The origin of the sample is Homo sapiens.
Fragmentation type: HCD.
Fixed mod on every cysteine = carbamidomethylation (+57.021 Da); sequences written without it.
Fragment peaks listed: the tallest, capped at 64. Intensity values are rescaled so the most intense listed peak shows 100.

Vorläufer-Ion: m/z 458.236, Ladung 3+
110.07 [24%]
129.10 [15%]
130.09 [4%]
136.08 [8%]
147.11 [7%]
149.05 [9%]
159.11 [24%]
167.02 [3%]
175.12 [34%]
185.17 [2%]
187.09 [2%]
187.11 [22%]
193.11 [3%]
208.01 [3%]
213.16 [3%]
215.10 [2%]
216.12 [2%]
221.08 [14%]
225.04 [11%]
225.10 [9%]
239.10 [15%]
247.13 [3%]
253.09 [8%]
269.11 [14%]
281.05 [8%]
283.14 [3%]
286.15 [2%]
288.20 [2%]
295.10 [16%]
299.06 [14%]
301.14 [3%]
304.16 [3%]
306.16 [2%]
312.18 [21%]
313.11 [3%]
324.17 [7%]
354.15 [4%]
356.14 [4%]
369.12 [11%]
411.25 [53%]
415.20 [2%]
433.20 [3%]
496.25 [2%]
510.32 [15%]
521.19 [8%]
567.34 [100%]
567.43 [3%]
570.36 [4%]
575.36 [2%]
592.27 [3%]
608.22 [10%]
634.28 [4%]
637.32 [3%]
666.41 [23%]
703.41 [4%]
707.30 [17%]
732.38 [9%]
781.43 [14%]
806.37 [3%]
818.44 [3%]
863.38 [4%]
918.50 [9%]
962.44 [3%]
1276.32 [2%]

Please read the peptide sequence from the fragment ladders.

The uncharged mass of the precursor at m/z 458.236 (3+) is 1371.686 Da.

y ladder from the C-terminus, baseline water + proton = 19.018:
y1 175.12: +156.10 = R
y2 312.18: +137.06 = H
y3 411.25: +99.07 = V
y4 510.32: +99.07 = V
y5 567.34: +57.02 = G
y6 666.41: +99.07 = V
y7 781.43: +115.02 = D
y8 918.50: +137.07 = H
Step from the last y ion to MH+: 454.19 = residues left unassigned

Reading the b ions from the N-terminus, with a proton (1.007) as the start:
b2 187.11: +186.10 = maybe S + V; order not shown
b3 324.17: +137.06 = H
b5 592.27: +268.10 = maybe H + M; order not shown
b6 707.30: +115.03 = D
b7 806.37: +99.07 = V
b8 863.38: +57.01 = G
b9 962.44: +99.06 = V
Spacing between the final b ion and MH+ minus water: 392.24 = residues left unassigned

Between the cleavages of b 324.17 and y 918.50, by the precursor mass: 131.03 = M

Putting the steps together: [gap 186.10]HMHDVGVVHR. This is not a full sequence.

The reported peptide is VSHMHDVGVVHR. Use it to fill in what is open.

VS weighs 186.100, for the gap of 186.10.
The whole peptide comes to 1371.683 Da, against 1371.686 measured.

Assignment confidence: 0.99
Peak annotations:
m/z 175.12: y1
m/z 312.18: y2
m/z 411.25: y3
m/z 510.32: y4
m/z 567.34: y5
m/z 666.41: y6
m/z 781.43: y7
m/z 918.50: y8
m/z 637.32: y11^2+
m/z 187.11: b2
m/z 324.17: b3
m/z 592.27: b5
m/z 707.30: b6
m/z 354.15: b6^2+
m/z 806.37: b7
m/z 863.38: b8
m/z 962.44: b9
m/z 306.16: b3-H2O
m/z 159.11: a2
m/z 215.10: internal-DV
m/z 225.10: internal-SH
m/z 253.09: internal-HD
m/z 269.11: internal-HM
m/z 356.14: internal-SHM
m/z 521.19: internal-HMHD
m/z 110.07: immonium H